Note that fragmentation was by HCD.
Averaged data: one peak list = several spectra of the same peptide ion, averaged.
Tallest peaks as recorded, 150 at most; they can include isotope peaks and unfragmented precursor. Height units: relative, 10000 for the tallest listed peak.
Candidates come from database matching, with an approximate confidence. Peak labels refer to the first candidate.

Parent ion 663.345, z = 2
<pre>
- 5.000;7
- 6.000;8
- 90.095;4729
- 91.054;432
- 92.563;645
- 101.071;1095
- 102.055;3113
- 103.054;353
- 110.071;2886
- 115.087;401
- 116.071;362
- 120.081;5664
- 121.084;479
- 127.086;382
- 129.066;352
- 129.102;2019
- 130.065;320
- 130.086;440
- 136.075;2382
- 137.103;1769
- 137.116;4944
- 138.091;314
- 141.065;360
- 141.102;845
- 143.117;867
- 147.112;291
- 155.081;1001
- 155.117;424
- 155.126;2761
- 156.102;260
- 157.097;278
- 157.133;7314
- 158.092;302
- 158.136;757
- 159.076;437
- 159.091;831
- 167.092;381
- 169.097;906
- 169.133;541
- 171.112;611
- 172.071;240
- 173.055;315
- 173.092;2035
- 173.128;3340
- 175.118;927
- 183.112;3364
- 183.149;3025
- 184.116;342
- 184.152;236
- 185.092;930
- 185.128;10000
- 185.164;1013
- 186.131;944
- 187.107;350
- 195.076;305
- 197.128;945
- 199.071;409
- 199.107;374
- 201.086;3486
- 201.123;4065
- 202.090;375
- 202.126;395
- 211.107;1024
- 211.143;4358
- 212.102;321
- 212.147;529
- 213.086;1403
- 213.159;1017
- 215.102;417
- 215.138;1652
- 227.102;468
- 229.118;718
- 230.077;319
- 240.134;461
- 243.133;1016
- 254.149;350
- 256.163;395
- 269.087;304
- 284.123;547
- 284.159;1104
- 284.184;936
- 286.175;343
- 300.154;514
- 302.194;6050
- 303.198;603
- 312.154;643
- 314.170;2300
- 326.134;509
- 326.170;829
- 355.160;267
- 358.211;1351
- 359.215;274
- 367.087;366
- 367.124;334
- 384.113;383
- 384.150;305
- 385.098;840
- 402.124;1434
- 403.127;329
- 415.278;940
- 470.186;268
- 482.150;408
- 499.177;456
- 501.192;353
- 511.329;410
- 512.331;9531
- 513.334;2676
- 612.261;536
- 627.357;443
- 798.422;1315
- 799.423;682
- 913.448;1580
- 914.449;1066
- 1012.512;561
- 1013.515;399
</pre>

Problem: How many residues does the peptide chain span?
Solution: 12 amino acid residues.

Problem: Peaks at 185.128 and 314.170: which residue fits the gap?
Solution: Taking the difference yields 129.042, in agreement with glutamate (E), residue mass 129.043.

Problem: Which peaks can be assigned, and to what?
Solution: y1 +K[Label:13C(6)15N(2)] (155.13) | y2 +F (302.19) | y3 +L (415.28) | y4 +P (512.33) | y5 +D (627.36) | y7 +GN (798.42) | y8 +D (913.45) | y9 +V (1012.51) | b2 +IA (185.13) | b3 +E (314.17) | y1-H2O (137.12) | y2-H2O (284.18) | a2 (157.13) | a3 (286.18) | int(AEV) (300.15) | int(DPL) (326.17) | int(PLF) (358.21) | int(GNDP) (384.15) | int(DGND) (402.12) | imm. E (102.06) | imm. F (120.08) | imm. F M+1 (121.08) | a2 M+1 (158.14) | b2 M+1 (186.13) | y2 M+1 (303.20) | int(PLF) M+1 (359.22) | int(DGND) M+1 (403.13) | y4 M+1 (513.33) | y7 M+1 (799.42) | y8 M+1 (914.45) | y9 M+1 (1013.52)

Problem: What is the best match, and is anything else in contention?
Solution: IAEVDGNDPLFK[Label:13C(6)15N(2)], 99%